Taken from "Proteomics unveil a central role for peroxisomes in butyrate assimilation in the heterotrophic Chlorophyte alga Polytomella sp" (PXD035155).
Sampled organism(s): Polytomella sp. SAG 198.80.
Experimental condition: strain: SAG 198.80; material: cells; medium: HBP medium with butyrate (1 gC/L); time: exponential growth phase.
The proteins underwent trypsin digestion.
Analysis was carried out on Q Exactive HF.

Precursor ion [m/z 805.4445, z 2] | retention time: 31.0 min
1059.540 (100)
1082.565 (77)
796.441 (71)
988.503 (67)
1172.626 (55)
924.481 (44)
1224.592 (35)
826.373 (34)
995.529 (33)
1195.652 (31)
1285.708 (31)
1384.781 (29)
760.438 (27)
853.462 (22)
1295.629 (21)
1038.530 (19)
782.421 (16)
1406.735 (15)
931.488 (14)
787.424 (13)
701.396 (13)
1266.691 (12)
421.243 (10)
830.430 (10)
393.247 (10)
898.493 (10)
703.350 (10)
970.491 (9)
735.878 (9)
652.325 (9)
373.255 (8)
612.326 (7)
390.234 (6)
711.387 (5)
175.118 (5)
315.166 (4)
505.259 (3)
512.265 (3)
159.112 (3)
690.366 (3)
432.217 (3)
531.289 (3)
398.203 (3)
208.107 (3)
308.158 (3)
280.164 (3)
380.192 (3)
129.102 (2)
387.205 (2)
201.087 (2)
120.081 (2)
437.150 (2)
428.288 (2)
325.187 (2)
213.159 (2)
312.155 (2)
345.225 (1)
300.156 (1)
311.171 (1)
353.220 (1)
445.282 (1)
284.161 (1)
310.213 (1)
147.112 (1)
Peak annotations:
175.118 y1 +R
345.225 y3 +VA
701.396 y7
830.430 y8 +E
931.488 y9 +T
988.503 y10 +G
1059.540 y11 +A
1172.626 y12 +L
1285.708 y13 +L
1384.781 y14 +V
325.187 b3 +QPV
970.491 y10-H2O
208.107 b2-H2O
308.158 b3-NH3
421.243 b4-NH3
796.441 p-H2O++
213.159 int. VL
300.156 int. AVE
310.213 int. PVL
Ranked matches:
1. QPVLLAGTEGAVEVAR	very high, 99%
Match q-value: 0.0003
Source protein: 1-deoxy-D-xylulose-5-phosphate reductoisomerase (PPAR00522_LOCUS13279, A0A7S0YID7)